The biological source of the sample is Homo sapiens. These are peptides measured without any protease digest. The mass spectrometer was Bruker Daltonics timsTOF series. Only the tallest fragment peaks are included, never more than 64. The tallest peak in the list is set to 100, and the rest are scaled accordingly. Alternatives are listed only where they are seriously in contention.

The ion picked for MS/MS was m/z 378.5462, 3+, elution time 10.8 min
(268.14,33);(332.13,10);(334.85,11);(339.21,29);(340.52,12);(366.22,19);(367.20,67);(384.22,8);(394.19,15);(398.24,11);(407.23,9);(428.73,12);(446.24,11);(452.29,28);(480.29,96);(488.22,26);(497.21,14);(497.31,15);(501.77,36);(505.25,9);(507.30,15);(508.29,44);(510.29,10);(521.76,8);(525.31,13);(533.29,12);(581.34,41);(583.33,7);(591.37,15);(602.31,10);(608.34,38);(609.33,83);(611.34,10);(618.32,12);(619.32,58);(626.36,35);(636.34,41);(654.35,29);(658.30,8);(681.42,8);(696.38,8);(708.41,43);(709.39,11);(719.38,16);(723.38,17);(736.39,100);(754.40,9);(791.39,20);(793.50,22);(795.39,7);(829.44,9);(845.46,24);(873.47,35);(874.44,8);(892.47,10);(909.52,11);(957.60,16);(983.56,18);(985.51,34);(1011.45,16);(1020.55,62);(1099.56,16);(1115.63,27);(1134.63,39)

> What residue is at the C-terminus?
Leucine or isoleucine (L/I).

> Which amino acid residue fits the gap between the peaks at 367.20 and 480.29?
The distance between the peaks is 113.09, which fits the residue mass of leucine or isoleucine (L/I), 113.08.

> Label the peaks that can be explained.
b2 268.14, a3 339.21, b3 367.20, y6(2+) 384.22, a4 452.29, b4 480.29, b8(2+) 501.77, y4-18 507.30, y4 525.31, a5 581.34, b5 609.33, y5-18 636.34, y5 654.35, b6-18 719.38, b7 874.44, b8-17 985.51

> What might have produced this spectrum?
(pyro)-QRVLEQHKL
Posterior probability: 90%
Other contenders: n/a